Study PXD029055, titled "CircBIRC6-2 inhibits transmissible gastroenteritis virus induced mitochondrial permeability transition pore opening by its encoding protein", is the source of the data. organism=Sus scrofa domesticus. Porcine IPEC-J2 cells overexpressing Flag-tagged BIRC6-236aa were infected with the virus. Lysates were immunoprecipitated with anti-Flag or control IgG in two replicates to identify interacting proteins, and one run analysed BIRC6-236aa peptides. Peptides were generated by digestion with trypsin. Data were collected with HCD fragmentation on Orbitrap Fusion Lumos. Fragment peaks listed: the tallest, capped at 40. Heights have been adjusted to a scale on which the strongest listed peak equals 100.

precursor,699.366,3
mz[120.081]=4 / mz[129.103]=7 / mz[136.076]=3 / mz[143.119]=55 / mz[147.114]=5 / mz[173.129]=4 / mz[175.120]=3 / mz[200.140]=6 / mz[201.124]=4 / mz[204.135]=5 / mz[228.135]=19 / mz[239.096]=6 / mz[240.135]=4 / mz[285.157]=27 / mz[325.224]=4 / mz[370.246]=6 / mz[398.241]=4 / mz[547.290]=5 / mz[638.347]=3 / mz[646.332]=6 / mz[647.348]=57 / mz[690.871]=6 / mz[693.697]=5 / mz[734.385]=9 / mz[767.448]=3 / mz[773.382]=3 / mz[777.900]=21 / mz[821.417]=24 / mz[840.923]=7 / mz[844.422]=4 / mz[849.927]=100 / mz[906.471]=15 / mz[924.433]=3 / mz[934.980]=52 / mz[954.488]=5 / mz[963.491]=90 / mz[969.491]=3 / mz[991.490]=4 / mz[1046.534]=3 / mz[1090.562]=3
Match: [Carbamidomethyl]-LGGLGSSSSSSLYGLSASRPR (85%)
Elemental formula: C87H146N28O32
Monoisotopic mass: 2095.0658 Da
Intensity explained: 87%
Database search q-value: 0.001
Peaks accounted for:
mz[120.081]=4 "none" / mz[129.103]=7 "none" / mz[136.076]=3 "immonium Y" / mz[143.119]=55 "a1" / mz[147.114]=5 "none" / mz[173.129]=4 "int SL-CO" / mz[175.120]=3 "y1" / mz[200.140]=6 "a2" / mz[201.124]=4 "int SL" / mz[204.135]=5 "none" / mz[228.135]=19 "b2" / mz[239.096]=6 "none" / mz[240.135]=4 "none" / mz[285.157]=27 "b3" / mz[325.224]=4 "none" / mz[370.246]=6 "a4" / mz[398.241]=4 "b4" / mz[547.290]=5 "none" / mz[638.347]=3 "y12-H2O++" / mz[646.332]=6 "none" / mz[647.348]=57 "y12++" / mz[690.871]=6 "y13++" / mz[693.697]=5 "none" / mz[734.385]=9 "y14++" / mz[767.448]=3 "none" / mz[773.382]=3 "none" / mz[777.900]=21 "y15++" / mz[821.417]=24 "y16++" / mz[840.923]=7 "y17-H2O++" / mz[844.422]=4 "none" / mz[849.927]=100 "y17++" / mz[906.471]=15 "y18++" / mz[924.433]=3 "none" / mz[934.980]=52 "y19++" / mz[954.488]=5 "y20-H2O++" / mz[963.491]=90 "y20++" / mz[969.491]=3 "none" / mz[991.490]=4 "none" / mz[1046.534]=3 "none" / mz[1090.562]=3 "none"